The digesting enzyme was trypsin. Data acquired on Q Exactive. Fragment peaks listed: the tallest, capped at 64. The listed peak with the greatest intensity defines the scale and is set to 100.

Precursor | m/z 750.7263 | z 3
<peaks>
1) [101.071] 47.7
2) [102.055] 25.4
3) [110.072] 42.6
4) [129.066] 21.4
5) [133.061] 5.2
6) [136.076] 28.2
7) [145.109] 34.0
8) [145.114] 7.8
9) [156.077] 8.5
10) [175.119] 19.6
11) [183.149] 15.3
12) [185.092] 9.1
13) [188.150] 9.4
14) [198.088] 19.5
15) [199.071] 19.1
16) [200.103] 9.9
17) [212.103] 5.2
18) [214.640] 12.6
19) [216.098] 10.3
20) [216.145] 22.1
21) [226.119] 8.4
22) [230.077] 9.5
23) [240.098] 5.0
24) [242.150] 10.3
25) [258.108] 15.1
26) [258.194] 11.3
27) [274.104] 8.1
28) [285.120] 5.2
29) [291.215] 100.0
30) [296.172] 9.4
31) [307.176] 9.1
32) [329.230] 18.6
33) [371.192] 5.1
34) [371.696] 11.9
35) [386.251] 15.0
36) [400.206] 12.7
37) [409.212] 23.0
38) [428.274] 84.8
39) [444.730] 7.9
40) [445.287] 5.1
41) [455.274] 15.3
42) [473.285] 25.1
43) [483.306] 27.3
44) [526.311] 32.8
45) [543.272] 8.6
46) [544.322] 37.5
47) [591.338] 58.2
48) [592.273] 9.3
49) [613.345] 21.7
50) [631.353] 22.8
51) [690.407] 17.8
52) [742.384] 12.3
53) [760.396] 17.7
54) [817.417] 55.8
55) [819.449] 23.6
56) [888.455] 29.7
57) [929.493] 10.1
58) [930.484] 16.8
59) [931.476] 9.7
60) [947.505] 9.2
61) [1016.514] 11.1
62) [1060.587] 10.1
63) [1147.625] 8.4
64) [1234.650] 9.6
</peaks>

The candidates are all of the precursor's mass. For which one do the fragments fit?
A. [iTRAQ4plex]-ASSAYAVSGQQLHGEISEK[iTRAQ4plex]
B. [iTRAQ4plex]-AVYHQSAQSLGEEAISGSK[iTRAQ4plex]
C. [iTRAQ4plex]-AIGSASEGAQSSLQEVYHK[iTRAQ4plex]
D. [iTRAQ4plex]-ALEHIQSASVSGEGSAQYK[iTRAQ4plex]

The answer is C. Count the b and y ions that match: 2 for A, 2 for B, 21 for C and 3 for D.

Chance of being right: 99%
Assignments: y1 at 291.215 | y2 at 428.274 | y3 at 591.338 | b8 at 817.417 | immonium Q at 101.071 | immonium H at 110.072 | b5 at 544.322 | cleaved tag at 145.109 | b5-H2O at 526.311 | b9 at 888.455 | immonium Y at 136.076 | immonium E at 102.055 | b4 at 473.285 | y5 at 819.449 | b6 at 631.353 | b1 at 216.145 | b6-H2O at 613.345 | int(GA) at 129.066 | int(QS-H2O) at 198.088 | b2 at 329.230 | y4 at 690.407 | b7 at 760.396 | y6-NH3 at 930.484 | b4-H2O at 455.274 | int(QE) at 258.108 | b3 at 386.251 | y2++ at 214.640 | b7-H2O at 742.384 | b10 at 1016.514 | int(LQ) at 242.150 | int(QS) at 216.098 | y6-H2O at 929.493 | y7 at 1060.587 | int(AQ) at 200.103 | y9 at 1234.650 | a1 at 188.150 | y3++ at 296.172 | y6 at 947.505 | y8 at 1147.625 | int(SEG) at 274.104 | a4 at 445.287 | int(LQE) at 371.192 | int(QE-H2O) at 240.098